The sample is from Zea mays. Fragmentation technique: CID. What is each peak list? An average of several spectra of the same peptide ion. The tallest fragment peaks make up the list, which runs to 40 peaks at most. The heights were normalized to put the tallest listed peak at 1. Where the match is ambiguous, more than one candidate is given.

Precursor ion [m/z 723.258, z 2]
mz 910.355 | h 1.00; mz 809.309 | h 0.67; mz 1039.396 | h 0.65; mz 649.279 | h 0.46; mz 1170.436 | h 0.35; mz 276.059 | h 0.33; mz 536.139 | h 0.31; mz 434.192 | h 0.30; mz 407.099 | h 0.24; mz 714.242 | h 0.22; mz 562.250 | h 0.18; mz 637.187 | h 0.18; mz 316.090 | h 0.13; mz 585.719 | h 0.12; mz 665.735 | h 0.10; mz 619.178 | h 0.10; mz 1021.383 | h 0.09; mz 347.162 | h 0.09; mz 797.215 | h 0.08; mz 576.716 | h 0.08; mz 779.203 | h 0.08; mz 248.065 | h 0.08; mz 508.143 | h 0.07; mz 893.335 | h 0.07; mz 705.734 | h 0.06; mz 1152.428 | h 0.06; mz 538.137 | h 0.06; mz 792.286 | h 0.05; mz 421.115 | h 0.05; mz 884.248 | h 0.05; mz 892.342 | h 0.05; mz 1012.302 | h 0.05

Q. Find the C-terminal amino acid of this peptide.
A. Arginine, written R.

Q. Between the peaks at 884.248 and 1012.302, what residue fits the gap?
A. Subtraction gives 128.054, which matches the residue mass of glutamine (Q) (128.059).

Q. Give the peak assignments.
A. [(347.162, "y3"), (434.192, "y4"), (562.250, "y5"), (649.279, "y6"), (809.309, "y7"), (910.355, "y8"), (1039.396, "y9"), (1170.436, "y10"), (585.719, "y10 2+"), (665.735, "y11 2+"), (276.059, "b2"), (407.099, "b3"), (536.139, "b4"), (637.187, "b5"), (797.215, "b6"), (884.248, "b7"), (1012.302, "b8"), (792.286, "y7-NH3"), (892.342, "y8-H2O"), (893.335, "y8-NH3"), (1021.383, "y9-H2O"), (1152.428, "y10-H2O"), (576.716, "y10-H2O 2+"), (619.178, "b5-H2O"), (779.203, "b6-H2O"), (248.065, "a2"), (508.143, "a4"), (714.242, "p-H2O 2+"), (421.115, "internal-C[Carbamidomethyl]ME")]

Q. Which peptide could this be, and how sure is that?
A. DC[Carbamidomethyl]METC[Carbamidomethyl]SQSGDR (near certain)